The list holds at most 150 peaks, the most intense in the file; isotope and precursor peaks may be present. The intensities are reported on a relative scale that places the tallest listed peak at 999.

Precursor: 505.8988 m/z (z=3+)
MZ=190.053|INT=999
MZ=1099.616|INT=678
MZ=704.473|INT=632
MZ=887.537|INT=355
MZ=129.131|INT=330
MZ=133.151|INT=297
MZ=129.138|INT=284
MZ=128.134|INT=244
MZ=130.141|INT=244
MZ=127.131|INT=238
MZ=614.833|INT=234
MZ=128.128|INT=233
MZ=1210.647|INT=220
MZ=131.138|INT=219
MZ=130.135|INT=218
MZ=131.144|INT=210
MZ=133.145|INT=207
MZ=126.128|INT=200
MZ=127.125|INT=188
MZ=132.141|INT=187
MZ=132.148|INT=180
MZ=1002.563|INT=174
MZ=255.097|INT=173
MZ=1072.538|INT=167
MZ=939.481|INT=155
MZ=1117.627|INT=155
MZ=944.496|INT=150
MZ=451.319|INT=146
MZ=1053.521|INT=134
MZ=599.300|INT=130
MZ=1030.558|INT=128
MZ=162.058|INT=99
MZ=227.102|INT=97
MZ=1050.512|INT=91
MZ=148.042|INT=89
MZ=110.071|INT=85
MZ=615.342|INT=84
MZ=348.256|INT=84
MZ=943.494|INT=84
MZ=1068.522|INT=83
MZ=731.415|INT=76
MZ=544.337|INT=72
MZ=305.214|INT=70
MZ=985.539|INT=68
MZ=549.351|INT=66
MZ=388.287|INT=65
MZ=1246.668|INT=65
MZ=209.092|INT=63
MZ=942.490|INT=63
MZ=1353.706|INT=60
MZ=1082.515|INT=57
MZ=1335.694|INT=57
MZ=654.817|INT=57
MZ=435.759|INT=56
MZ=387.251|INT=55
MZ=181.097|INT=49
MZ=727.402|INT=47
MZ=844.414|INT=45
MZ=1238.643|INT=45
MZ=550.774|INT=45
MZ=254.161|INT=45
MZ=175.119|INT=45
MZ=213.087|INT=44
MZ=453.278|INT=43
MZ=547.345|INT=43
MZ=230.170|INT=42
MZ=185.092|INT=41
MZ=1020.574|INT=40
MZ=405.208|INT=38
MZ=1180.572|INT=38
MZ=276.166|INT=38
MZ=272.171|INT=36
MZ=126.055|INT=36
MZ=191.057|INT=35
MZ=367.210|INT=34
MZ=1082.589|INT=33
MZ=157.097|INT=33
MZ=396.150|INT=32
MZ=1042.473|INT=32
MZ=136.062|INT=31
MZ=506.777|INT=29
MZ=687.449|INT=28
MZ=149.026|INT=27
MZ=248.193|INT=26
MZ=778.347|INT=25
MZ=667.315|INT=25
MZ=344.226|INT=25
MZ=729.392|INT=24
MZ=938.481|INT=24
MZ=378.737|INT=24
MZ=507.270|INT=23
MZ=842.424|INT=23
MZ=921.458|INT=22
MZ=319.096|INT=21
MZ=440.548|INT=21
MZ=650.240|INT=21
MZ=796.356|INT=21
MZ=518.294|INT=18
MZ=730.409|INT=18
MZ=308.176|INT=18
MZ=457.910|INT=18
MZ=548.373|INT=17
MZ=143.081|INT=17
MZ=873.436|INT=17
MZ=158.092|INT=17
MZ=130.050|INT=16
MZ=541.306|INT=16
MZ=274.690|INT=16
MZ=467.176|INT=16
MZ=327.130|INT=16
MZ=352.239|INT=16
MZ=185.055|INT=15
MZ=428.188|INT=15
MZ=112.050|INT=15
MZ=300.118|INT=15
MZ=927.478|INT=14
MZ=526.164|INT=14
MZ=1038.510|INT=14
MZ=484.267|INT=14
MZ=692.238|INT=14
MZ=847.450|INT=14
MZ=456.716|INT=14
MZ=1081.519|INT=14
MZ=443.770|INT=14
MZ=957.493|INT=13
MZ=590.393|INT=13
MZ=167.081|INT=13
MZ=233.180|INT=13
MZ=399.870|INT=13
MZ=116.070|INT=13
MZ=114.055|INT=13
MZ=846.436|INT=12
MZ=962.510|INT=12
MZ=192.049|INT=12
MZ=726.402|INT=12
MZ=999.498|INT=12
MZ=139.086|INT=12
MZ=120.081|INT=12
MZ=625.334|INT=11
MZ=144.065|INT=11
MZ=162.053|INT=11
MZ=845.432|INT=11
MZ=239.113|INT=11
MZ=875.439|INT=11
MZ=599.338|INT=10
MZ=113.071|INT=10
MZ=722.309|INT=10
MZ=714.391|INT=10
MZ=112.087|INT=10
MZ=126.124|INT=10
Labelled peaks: 451.319 -> y1, 704.473 -> y3, 550.774 -> y6(2+), 599.300 -> y7(2+), 399.870 -> y7(3+), 190.053 -> b1, 319.096 -> b2, 590.393 -> y2-NH3, 687.449 -> y3-NH3, 344.226 -> y3-NH3(2+), 387.251 -> y4-H3PO4(2+), 887.537 -> y5-H3PO4, 1002.563 -> y6-H3PO4, 1099.616 -> y7-H3PO4, 1180.572 -> y7-NH3, 614.833 -> y8-H3PO4(2+), 654.817 -> y8-H2O(2+), 255.097 -> b2-CH4SO, 467.176 -> b4-CH4SO, 162.058 -> a1, 185.092 -> int. PD-CO, 209.092 -> int. EP-H2O, 213.087 -> int. PD, 227.102 -> int. EP, 254.161 -> int. PR, 327.130 -> int. PDN, 112.087 -> imm(R-NH3), 305.214 -> cleaved tag, 126.124 -> reporter ion, 126.128 -> reporter ion, 127.125 -> reporter ion, 127.131 -> reporter ion, 128.128 -> reporter ion, 128.134 -> reporter ion, 129.131 -> reporter ion, 129.138 -> reporter ion, 130.135 -> reporter ion, 130.141 -> reporter ion, 131.138 -> reporter ion, 131.144 -> reporter ion, 132.141 -> reporter ion, 132.148 -> reporter ion, 133.145 -> reporter ion, 133.151 -> reporter ion, 191.057 -> b1 iso1
Leading candidate: [Acetyl]-M[Oxidation]EPDNS[Phospho]PRK[TMTpro] (prob. 99%)
Calculated mass: 1514.6761 Da
Precursor error: -1.0 ppm
Matched intensity: 65%
Backbone bonds with an ion: 5 of 8
Protein: Protein phosphatase 1 regulatory subunit 1A (Ppp1r1a, P19103)
Protein's organism: Rattus norvegicus
Residues the ladder does not order: D4-S6, P7-R8

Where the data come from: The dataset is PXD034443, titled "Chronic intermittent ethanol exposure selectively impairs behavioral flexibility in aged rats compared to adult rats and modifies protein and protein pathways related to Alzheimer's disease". The origin of the sample is Rattus norvegicus. Digested with trypsin. MS used: Q Exactive HF.